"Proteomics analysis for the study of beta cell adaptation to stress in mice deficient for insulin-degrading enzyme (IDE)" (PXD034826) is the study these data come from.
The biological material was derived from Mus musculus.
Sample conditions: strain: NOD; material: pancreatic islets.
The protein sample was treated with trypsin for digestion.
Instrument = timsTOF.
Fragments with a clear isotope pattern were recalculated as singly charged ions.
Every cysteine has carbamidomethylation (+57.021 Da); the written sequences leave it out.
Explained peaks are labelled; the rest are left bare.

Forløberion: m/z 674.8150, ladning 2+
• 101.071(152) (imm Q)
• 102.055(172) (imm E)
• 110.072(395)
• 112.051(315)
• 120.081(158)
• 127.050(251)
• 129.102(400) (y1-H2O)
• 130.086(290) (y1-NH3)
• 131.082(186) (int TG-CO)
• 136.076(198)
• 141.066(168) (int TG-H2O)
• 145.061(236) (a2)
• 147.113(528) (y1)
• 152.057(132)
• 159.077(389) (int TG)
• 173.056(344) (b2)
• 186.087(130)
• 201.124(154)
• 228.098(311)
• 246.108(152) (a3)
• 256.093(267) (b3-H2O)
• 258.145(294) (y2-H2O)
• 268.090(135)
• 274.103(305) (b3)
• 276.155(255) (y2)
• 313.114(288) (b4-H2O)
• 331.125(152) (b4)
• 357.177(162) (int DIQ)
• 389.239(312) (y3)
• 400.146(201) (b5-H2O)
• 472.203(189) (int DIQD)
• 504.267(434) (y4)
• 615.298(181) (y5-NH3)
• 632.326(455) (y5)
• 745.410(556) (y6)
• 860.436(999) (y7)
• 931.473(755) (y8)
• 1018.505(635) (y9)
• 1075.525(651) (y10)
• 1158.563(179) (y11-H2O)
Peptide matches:
1. GDTGSADIQDLEK, probability 99%
PTMs: none | Explained intensity: 83% | Bonds covered: 11 of 12 | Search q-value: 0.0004 | Species: Mus musculus | Neutral mass: 1347.615 Da | Residues whose order the peaks leave open: G1-D2